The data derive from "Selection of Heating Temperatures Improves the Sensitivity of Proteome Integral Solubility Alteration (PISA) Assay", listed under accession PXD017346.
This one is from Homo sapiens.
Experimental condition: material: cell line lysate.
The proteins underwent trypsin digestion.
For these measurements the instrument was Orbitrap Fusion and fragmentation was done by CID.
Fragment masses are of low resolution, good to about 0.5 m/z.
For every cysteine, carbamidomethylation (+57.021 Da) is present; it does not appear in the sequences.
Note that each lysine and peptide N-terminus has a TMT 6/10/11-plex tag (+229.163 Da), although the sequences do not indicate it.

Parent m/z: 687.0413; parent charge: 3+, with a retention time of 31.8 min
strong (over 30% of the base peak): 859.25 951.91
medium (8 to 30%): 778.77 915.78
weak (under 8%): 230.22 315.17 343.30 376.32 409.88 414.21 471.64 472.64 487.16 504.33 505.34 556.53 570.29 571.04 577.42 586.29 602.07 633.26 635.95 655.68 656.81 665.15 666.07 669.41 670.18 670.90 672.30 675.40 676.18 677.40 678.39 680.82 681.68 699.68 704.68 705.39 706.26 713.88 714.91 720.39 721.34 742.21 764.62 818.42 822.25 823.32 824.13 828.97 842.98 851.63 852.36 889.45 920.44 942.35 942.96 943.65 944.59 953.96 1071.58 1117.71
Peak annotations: 376.32 y1, 504.33 y2, 942.35 y6, 1071.58 y7, 859.25 y13 2+, 343.30 b1, 414.21 b2, 705.39 b4, 1117.71 b8, 778.77 b12 2+
Likeliest peptide: IAYQLAVEAESEQK with a sodium ion in place of a proton (+21.982 Da); the site is not settled
Chance of being right: 0.90
Protein match: Coatomer subunit beta' (COPB2, P35606) | Organism: Homo sapiens | Observed mass: 2058.102 Da